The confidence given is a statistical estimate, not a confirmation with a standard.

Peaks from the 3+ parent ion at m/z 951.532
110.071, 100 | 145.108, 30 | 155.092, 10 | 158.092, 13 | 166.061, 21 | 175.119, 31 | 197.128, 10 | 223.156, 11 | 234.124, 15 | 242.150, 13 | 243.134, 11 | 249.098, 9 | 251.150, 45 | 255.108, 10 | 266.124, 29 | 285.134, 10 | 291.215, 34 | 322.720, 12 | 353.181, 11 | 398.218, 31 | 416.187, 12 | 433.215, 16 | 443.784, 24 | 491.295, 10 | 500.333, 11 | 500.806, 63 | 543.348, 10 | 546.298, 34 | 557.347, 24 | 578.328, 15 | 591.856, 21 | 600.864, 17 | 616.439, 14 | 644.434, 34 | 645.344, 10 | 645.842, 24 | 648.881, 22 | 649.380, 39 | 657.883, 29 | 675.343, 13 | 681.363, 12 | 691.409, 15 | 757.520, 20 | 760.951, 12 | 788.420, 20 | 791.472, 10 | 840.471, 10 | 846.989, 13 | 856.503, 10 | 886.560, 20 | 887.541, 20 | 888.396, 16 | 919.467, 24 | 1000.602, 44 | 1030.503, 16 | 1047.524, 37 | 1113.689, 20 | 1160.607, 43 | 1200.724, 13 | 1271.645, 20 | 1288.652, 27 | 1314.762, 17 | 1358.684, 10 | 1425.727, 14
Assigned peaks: Imm-H = 110.07, tag ion = 145.11, y1-NH3 = 158.09, y1 = 175.12, internal LH-CO = 223.16, internal QL = 242.15, internal IE = 243.13, internal LH = 251.15, internal HQ = 266.12, b3++ = 322.72, y4-NH3 = 416.19, y4 = 433.22, b5++ = 443.78, internal NK(+144.10)I = 500.33, b6++ = 500.81, y5 = 546.30, b7++ = 557.35, b8-H2O++ = 591.86, b8++ = 600.86, a3 = 616.44, b3 = 644.43, b9-H2O++ = 648.88, b9++ = 657.88, y6 = 675.34, b4 = 757.52, y7 = 788.42, b12++ = 846.99, b5 = 886.56, y8 = 919.47, b6 = 1000.60, y9-NH3 = 1030.50, y9 = 1047.52, b7 = 1113.69, y10 = 1160.61, b8 = 1200.72, y11-NH3 = 1271.65, b9 = 1314.76, y12 = 1425.73
Top hit: (+144.10)-INK(+144.10)IENISNLHQLQMLELGSNR
Confidence in the match: 90%
Chemical formula: C117[13C]6H210N36[15N]2O37S
Monoisotopic mass: 2851.5582 Da
Explained intensity: 70%
Backbone bonds with an ion: 16 of 21
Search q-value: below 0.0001
Taxon: Mus musculus
Precursor neutral mass: 2851.574 Da

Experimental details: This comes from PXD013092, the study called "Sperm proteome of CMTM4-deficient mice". Sample species: Mus musculus. Conditions of this sample: material: sperm; itraq mix: Cmtm4 knockout and wild type. The proteins had been digested by trypsin. Mass spectrometer used: Q Exactive.